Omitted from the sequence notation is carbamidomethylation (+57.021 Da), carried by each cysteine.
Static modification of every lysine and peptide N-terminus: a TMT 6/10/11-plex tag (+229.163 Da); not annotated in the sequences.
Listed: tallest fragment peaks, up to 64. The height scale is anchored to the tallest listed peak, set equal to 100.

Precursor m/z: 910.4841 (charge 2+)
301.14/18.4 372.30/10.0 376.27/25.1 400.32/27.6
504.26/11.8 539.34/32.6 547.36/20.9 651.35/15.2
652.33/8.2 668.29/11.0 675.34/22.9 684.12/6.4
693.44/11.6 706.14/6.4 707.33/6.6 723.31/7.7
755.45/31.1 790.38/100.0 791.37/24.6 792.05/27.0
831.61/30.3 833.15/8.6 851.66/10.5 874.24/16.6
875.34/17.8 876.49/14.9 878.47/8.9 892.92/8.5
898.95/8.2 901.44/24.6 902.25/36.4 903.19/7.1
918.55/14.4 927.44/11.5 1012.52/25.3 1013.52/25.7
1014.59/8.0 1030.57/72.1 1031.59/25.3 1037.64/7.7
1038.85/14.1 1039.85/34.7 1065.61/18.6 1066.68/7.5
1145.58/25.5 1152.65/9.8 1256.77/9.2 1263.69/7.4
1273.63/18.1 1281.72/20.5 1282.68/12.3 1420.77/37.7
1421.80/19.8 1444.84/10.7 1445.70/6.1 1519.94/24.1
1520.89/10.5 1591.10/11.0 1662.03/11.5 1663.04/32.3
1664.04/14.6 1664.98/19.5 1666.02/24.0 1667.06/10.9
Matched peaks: b5 at 790.38 | y6 at 1030.57 | y9 at 1420.77 | y2 at 539.34 | y4 at 755.45 | b2 at 400.32 | y6-NH3 at 1013.52 | y7 at 1145.58 | y6-H2O at 1012.52 | y6 13C at 1031.59 | y1 at 376.27 | b5 13C at 791.37 | b4 at 675.34 | b3 at 547.36 | b9 at 1281.72 | y9 13C at 1421.80 | b7 at 1065.61 | b1 at 301.14 | y8 at 1273.63 | y3-NH3 at 651.35 | b6 at 918.55 | b9 13C at 1282.68 | y3 at 668.29 | b10 at 1444.84 | a2 at 372.30 | b8 at 1152.65 | y3-NH3 13C at 652.33 | y6-NH3 13C at 1014.59 | a7 at 1037.64 | b7 13C at 1066.68 | b9-H2O at 1263.69 | b10 13C at 1445.70
Suggested sequence: AVFQDQFSEYK
Estimated confidence: 99%
Runners-up: none
Mods: only the fixed ones
Precursor mass error: -1.2 ppm
Cleavages seen: 10 of 10
Source protein: MARVEL domain-containing protein 2 (MARVELD2, Q8N4S9)
Species: Homo sapiens
Measured neutral mass: 1818.954 Da

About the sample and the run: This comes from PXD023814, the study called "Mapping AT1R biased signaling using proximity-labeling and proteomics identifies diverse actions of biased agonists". The analysed material came from Homo sapiens. Experimental condition: material: cells (streptavidin-enriched proximity-labeled proteins); genotype: doxycycline-inducible AT1R-APEX overexpression; extract: biotin-streptavidin enrichment; method: TMT multiplexed labeling, Orbitrap. Peptides were produced with trypsin as the protease. These are CID spectra. The fragment scans are low resolution (about ±0.5 m/z).